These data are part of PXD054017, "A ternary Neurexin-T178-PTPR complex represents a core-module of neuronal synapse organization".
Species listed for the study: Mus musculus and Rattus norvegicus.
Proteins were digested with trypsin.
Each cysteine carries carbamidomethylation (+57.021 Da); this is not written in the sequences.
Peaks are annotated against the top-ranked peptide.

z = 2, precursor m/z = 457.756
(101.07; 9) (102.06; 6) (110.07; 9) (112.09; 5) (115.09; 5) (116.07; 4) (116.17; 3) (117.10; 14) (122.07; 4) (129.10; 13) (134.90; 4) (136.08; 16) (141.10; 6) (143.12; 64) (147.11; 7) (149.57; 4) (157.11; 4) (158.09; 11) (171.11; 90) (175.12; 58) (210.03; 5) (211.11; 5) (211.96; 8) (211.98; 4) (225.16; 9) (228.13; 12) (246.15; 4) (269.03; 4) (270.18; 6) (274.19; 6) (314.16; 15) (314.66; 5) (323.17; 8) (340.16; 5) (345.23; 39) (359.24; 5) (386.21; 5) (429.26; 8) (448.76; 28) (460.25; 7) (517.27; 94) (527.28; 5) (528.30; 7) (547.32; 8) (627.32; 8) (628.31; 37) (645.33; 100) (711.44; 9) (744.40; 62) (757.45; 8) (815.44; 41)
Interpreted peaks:
175.12  y(1) +R
274.19  y(2) +V
345.23  y(3) +A
460.25  y(4) +D
517.27  y(5) +G
645.33  y(6) +Q
323.17  y(6)^2
744.40  y(7) +V
815.44  y(8) +A
171.11  b(2) +VA
270.18  b(3) +V
157.11  y(1)-18
158.09  y(1)-17
627.32  y(6)-18
628.31  y(6)-17
314.16  y(6)-18^2
143.12  a(2)
228.13  VQ internal
101.07  Q immonium
112.09  R-17 immonium
Peptide matches:
* VAVQGDAVR | very high, 99%
Modified residues: none
Formula: C38H67N13O13
Monoisotopic mass: 913.4981 Da
Explained intensity: 75%
Backbone bonds with an ion: 8 of 8
Observed mass: 913.497 Da